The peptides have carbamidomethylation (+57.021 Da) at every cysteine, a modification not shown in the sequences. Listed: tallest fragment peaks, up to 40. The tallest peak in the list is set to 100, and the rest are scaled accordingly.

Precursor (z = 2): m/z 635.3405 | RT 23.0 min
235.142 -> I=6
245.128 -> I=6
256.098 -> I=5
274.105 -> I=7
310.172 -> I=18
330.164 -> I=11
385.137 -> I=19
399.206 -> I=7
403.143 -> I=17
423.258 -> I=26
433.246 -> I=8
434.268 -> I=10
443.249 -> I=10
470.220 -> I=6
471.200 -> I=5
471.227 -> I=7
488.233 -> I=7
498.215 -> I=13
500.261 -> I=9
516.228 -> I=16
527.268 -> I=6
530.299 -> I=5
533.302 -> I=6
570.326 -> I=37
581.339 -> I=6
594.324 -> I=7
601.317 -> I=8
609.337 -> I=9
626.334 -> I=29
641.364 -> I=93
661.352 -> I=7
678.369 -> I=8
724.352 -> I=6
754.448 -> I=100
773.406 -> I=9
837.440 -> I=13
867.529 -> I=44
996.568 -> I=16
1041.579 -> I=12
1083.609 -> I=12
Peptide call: GESELIAFLYK (confident, 99%)
Chemical formula: C60H92N12O18 | Mass error: +0.9 ppm | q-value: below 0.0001 | From protein: Uncharacterized protein (Amuc_0964, B2UQR1) | Position in protein: 79-89 | Order not shown by the fragments: G1-E2, Y10-K11
Peaks accounted for: 274.105 (b3), 310.172 (y2), 330.164 (int SEL), 385.137 (b4-18), 403.143 (b4), 423.258 (y3), 434.268 (y7^2), 443.249 (int SELI), 488.233 (a5), 498.215 (b5-18), 516.228 (b5), 533.302 (y9-18^2), 570.326 (y4), 626.334 (p-18^2), 641.364 (y5), 754.448 (y6), 867.529 (y7), 996.568 (y8), 1083.609 (y9)

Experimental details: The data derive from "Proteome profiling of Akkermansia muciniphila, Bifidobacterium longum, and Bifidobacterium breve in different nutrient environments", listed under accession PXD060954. Species: Akkermansia muciniphila ATCC BAA-835. The sample: strain: ATCC BAA-835; treatment: monoculture; medium: BHI base medium; material: cell pellet; time: 24 h. Digestion enzyme: trypsin. Mass spectrometer used: timsTOF Pro.